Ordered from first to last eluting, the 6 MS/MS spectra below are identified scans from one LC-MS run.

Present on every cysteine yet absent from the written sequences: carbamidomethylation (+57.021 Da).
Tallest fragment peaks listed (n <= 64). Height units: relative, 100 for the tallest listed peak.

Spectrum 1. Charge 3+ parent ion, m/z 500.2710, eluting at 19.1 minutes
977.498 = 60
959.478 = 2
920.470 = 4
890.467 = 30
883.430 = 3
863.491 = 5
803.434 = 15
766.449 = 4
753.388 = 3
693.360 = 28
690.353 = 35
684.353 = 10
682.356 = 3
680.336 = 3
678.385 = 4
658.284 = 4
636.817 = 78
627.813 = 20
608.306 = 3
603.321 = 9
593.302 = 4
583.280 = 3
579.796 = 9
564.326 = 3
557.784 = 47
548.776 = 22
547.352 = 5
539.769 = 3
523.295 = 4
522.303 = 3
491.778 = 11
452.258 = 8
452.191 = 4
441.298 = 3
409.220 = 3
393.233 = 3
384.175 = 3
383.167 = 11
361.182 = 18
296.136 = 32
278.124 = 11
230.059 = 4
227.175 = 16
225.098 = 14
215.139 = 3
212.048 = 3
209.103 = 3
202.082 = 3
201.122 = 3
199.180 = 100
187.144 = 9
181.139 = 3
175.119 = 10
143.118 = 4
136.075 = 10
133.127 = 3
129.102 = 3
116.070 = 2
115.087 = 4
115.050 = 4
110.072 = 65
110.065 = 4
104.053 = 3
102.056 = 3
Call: LISAHSSLSKGERN
Confidence: very high
Alternatives: -
Modifications: none
Calculated monoisotopic mass: 1497.7900 Da
Matched intensity: 77%
Protein match: E3 ubiquitin-protein ligase MYCBP2 (MYCBP2, O75592)
Stretches of unproven order: K10-N14
Fragment ions:
E immonium	102.06
H immonium	110.07
y1-H2O	115.05
a2	199.18
int. IS	201.12
int. AH	209.10
int. HS	225.10
b2	227.18
int. SAH-H2O	278.12
int. SAH	296.14
int. SAHS	383.17
int. ISAH	409.22
b5	522.30
y10-H2O²⁺	548.78
y10²⁺	557.78
y11²⁺	593.30
y5	603.32
y12-H2O²⁺	627.81
y12²⁺	636.82
y13-H2O²⁺	684.35
y6	690.35
y13²⁺	693.36
y7	803.43
y8	890.47
y9	977.50

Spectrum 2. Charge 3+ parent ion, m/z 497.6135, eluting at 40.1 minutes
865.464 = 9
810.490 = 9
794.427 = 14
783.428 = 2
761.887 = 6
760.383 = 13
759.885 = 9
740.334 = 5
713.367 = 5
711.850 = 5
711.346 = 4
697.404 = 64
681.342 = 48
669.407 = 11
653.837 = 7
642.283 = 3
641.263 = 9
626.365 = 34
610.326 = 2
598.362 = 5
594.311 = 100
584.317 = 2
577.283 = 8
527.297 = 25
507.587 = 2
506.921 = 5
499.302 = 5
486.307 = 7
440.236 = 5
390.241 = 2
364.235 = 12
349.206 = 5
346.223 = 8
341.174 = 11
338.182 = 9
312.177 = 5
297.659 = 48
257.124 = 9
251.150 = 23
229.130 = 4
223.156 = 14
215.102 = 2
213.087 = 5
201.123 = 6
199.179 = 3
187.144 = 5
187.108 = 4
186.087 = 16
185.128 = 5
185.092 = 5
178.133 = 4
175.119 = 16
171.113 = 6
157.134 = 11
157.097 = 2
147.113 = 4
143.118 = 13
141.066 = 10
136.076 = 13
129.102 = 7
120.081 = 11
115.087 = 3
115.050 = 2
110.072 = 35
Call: HLLYVALSPGQHR
Confidence: very high
Alternatives: -
Modifications: none
Calculated monoisotopic mass: 1489.8154 Da
Matched intensity: 77%
Protein match: Phosphoribosylformylglycinamidine synthase (PFAS, O15067)
Stretches of unproven order: H1-L2, P9-G10
Fragment ions:
H immonium	110.07
Y immonium	136.08
int. VA-CO	143.12
int. SP-CO	157.10
int. AL-CO	157.13
int. VA	171.11
y1	175.12
int. SP	185.09
int. AL	185.13
int. GQ	186.09
int. LS	201.12
a2	223.16
b2	251.15
y5²⁺	297.66
y2	312.18
y6²⁺	341.17
b3-H2O	346.22
b6²⁺	349.21
b3	364.24
int. LLY	390.24
y3	440.24
a4	499.30
b4	527.30
y5-NH3	577.28
y5	594.31
b5	626.37
a6	669.41
y6	681.34
b6	697.40
y7	794.43
b7	810.49
y8	865.46

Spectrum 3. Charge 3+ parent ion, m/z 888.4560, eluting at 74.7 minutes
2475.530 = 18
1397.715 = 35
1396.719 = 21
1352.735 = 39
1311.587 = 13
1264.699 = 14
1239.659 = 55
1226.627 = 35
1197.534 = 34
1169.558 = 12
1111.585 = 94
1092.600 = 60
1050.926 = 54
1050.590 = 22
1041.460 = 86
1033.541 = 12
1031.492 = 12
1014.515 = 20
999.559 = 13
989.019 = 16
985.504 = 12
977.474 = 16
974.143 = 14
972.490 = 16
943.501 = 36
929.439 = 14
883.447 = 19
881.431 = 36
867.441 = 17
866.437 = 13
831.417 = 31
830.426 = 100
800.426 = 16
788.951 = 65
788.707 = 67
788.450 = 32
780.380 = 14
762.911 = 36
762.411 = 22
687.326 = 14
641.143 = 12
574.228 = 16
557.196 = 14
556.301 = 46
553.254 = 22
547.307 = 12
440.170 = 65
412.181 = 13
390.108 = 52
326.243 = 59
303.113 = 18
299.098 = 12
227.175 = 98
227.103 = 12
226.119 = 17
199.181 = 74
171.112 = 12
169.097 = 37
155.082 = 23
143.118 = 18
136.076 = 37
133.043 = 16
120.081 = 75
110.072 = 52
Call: ILVLVSHSQDFLNGVCTNIIHM[+15.9949]H
Confidence: very high
Alternatives: -
Modifications: oxidation on M22
Calculated monoisotopic mass: 2662.3360 Da
Matched intensity: 44%
Protein match: ATP-binding cassette sub-family F member 2 (ABCF2, Q9UG63)
Stretches of unproven order: L4-D10, N18-I19, M22-H23
Fragment ions:
H immonium	110.07
F immonium	120.08
C(cam) immonium	133.04
a2	199.18
b2	227.18
y2	303.11
b3	326.24
y3	440.17
y4	553.25
b14²⁺	762.41
b14²⁺ iso1	762.91
y6	780.38
y7	881.43
b16-NH3²⁺	883.45
y8	1041.46
b10	1092.60
y20²⁺	1169.56
y10	1197.53
b11	1239.66
y11	1311.59
b12	1352.74

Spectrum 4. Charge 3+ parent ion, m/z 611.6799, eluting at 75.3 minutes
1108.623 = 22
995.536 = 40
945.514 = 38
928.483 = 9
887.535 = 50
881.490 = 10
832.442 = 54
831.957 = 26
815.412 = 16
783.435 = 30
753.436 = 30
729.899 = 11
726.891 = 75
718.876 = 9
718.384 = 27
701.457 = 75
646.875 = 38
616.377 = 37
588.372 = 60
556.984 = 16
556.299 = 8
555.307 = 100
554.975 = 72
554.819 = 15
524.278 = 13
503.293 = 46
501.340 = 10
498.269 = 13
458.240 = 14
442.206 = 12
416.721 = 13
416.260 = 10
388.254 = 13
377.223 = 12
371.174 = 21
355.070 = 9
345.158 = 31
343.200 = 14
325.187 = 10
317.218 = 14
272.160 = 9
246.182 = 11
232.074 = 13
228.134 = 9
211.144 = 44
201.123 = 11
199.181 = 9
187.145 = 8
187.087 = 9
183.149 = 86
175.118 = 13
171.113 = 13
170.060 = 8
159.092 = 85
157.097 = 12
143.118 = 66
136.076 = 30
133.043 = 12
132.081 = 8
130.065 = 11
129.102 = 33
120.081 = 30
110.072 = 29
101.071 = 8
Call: GIPLCALINQHLSGLAR
Confidence: very high
Alternatives: -
Modifications: only the fixed ones
Calculated monoisotopic mass: 1832.0091 Da
Matched intensity: 48%
Protein match: Phosducin-like protein 3 (PDCL3, Q9H2J4)
Stretches of unproven order: G1-I2, A6-L7, G14-A16
Fragment ions:
Q immonium	101.07
H immonium	110.07
C(cam) immonium	133.04
a2	143.12
b2	171.11
y1	175.12
int. LCA	345.16
int. PLC	371.17
y7²⁺	377.22
y4	416.26
int. LCAL	458.24
y9²⁺	498.27
y5	503.29
y10²⁺	554.82
y15³⁺	554.98
y15³⁺ iso1	555.31
y6	616.38
y12²⁺	646.88
y13-NH3²⁺	718.38
y13²⁺	726.89
y7	753.44
y14²⁺	783.44
y15²⁺	831.96
y8	881.49
y9	995.54
y10	1108.62

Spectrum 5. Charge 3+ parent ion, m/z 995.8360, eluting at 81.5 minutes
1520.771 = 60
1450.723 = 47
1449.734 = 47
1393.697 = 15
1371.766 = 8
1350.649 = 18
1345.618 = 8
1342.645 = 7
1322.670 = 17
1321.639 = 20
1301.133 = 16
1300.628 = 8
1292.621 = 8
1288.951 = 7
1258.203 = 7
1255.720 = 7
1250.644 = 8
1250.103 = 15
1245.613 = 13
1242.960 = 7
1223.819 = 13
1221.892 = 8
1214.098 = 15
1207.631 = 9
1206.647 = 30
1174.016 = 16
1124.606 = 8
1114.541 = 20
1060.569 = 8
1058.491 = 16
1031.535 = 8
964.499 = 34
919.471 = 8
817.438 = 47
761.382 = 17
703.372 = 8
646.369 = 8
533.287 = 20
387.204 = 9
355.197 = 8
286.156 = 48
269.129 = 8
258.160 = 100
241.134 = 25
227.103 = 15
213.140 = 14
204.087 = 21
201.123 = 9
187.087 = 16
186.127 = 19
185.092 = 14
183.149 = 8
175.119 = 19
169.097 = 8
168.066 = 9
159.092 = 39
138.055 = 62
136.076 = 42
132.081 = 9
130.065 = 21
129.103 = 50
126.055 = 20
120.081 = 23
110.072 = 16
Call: WVTTASLLDYDTVAGADKFGN[+0.9840]ICVVRL
Confidence: high
Alternatives: -
Modifications: deamidation on N21
Calculated monoisotopic mass: 2984.4954 Da
Matched intensity: 35%
Protein match: Splicing factor 3B subunit 3 (SF3B3, Q15393)
Stretches of unproven order: W1-V2, T4-A5, S6-V13, G15-D17, K18-I22, C23-L27
Fragment ions:
F immonium	120.08
Y immonium	136.08
W immonium	159.09
a2	258.16
b2	286.16
b3	387.20
y5	646.37
y10	1206.65
y22²⁺	1214.10
y25²⁺	1350.65
y13	1449.73
y14	1520.77

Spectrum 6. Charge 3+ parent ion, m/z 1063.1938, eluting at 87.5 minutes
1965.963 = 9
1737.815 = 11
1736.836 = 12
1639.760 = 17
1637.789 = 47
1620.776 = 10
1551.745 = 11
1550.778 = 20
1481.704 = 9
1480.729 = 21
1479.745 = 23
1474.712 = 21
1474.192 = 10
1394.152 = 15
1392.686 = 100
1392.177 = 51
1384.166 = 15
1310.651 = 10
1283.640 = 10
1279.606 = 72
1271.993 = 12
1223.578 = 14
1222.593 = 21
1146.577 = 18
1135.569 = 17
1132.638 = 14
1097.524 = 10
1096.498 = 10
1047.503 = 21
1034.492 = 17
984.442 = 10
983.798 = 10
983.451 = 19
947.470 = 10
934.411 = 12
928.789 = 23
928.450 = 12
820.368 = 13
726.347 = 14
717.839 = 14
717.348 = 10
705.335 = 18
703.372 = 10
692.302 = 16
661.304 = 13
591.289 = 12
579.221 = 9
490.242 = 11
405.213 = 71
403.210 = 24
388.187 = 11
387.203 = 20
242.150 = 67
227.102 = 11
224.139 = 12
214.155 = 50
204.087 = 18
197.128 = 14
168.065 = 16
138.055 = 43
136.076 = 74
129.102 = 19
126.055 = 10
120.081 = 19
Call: QLYPSCSFIQNLVSASLGSTSKNTSPMRN
Confidence: very high
Alternatives: -
Modifications: only the fixed ones
Calculated monoisotopic mass: 3186.5438 Da
Matched intensity: 61%
Protein match: Baculoviral IAP repeat-containing protein 2 (BIRC2, Q13490)
Stretches of unproven order: Q1-L2, P4-I9, Q10-L12, K22-N23, T24-N29
Fragment ions:
F immonium	120.08
Y immonium	136.08
a2	214.16
b2-H2O	224.14
b2	242.15
b3-H2O	387.20
b3-NH3	388.19
b3	405.21
int. PSCSF	579.22
int. PSCSFI	692.30
y6	705.34
y26³⁺	928.45
y26³⁺ iso1	928.79
y8	947.47
y9	1034.49
b9	1096.50
y10	1135.57
y11	1222.59
y12	1279.61
b24-H2O²⁺	1283.64
y26²⁺	1392.18
y13	1392.69
y14	1479.75
b13	1550.78
b14-NH3	1620.78
b14	1637.79
y17	1736.84
b18	1965.96

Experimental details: The sample comes from Homo sapiens. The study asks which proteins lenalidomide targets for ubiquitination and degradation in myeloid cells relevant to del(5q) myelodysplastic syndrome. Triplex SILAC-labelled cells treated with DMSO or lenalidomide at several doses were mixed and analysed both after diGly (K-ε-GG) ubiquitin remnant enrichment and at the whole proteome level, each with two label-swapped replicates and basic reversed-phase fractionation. Experimental condition: extract: diGly (K-epsilon-GG) ubiquitin remnant enrichment; method: triplex SILAC (light/medium/heavy), basic reversed-phase fractionation, Q Exactive; silac mix: light DMSO, medium lenalidomide 1 uM, heavy lenalidomide 10 uM; fraction: 4. Precursors were fragmented using HCD.